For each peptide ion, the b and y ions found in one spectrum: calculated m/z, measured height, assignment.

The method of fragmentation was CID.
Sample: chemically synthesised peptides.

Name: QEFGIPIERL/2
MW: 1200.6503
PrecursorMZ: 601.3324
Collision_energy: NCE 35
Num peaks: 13
258.108 2 b2
288.203 2 y2
314.195 1 y5^2+
405.177 2 b3
417.246 2 y3
472.782 2 y8^2+
530.330 26 y4
535.785 3 b9^2+
575.282 16 b5
627.382 100 y5
740.466 1 y6
797.488 5 y7
944.556 7 y8

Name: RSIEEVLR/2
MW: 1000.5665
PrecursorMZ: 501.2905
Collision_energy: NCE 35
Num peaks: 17
175.119 62 y1
244.140 4 b2
258.661 1 y4^2+
288.203 7 y2
357.224 7 b3
357.693 3 b6^2+
387.271 83 y3
414.235 2 b7^2+
423.240 2 y7^2+
486.267 66 b4
516.314 54 y4
615.310 100 b5
645.357 17 y5
714.378 76 b6
758.441 31 y6
827.462 91 b7
845.473 69 y7

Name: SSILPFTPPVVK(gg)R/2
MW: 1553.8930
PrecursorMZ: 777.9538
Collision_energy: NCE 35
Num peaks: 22
288.155 11 b3
401.239 12 b4
405.253 11 y6^2+
417.257 3 y2
455.777 4 y7^2+
498.292 2 b5
516.325 4 y3
577.838 69 y9^2+
615.394 4 y4
634.380 29 y10^2+
645.361 4 b6
690.922 2 y11^2+
712.446 8 y5
734.438 2 y12^2+
746.408 20 b7
809.499 93 y6
910.547 21 y7
1039.582 2 b10
1057.615 7 y8
1138.651 2 b11
1154.668 100 y9
1380.836 2 y11

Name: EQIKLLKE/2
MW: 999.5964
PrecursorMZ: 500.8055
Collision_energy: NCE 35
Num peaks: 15
148.060 9 y1
258.108 17 b2
276.155 24 y2
363.231 2 b6^2+
371.193 13 b3
372.255 4 y6^2+
389.239 10 y3
427.279 100 b7^2+
436.284 26 y7^2+
612.372 7 b5
630.419 23 y5
725.456 27 b6
743.503 23 y6
853.551 16 b7
871.561 2 y7